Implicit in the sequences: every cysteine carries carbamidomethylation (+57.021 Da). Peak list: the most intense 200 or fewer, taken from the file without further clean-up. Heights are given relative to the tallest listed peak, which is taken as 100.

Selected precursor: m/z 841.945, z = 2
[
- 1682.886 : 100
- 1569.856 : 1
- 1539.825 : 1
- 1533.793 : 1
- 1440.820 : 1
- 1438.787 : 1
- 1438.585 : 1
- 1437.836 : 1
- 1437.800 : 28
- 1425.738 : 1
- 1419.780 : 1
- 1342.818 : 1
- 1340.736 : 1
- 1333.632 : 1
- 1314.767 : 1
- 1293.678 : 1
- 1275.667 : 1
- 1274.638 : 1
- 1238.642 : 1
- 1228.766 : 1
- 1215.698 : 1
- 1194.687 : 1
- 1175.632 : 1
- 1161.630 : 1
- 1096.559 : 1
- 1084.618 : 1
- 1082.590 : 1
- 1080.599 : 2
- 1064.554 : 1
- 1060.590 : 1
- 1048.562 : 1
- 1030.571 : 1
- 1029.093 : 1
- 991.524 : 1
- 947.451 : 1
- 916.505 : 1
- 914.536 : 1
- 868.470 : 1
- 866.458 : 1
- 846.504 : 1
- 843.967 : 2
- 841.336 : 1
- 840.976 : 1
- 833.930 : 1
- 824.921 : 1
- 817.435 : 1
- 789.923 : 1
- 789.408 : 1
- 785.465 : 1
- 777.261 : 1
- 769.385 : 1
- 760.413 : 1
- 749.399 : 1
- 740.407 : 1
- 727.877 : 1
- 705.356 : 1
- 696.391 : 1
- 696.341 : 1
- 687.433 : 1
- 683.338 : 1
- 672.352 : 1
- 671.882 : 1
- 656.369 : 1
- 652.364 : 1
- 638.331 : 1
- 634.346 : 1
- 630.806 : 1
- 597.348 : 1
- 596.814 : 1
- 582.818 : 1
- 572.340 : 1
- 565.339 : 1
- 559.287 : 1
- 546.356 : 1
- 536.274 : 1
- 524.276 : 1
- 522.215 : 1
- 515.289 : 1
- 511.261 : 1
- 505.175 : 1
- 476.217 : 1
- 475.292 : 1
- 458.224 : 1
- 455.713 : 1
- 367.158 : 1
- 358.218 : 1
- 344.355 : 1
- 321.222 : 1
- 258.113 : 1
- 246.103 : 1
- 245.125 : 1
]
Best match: NMPFLK[+86.0368]VDKDYVK
Certainty: outside chance, 35%
Not ruled out: none
Precursor neutral mass: 1681.875 Da
Annotation: 1682.886 p | 1437.800 y(11) | 1080.599 y(8) | 652.364 y(5) | 572.340 int PFLK[+86.0368] | 866.458 y(7) | 475.292 int FLK[+86.0368] | 522.215 int DKDY | 597.348 y(9)^2 | 524.276 y(4) | 634.346 y(5)-H2O | 817.435 b(6) | 916.505 b(7) | 458.224 int VDKD | 1419.780 y(11)-H2O | 1340.736 y(10) | 1274.638 b(10)

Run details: Taxon: Mus musculus. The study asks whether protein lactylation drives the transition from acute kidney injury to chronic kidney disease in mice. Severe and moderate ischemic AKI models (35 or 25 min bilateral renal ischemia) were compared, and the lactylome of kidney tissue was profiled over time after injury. Recorded for this sample: material: kidney. Proteolysis: trypsin. Instrument used: timsTOF Pro. The software merged each recognised isotope cluster into one peak at charge 1.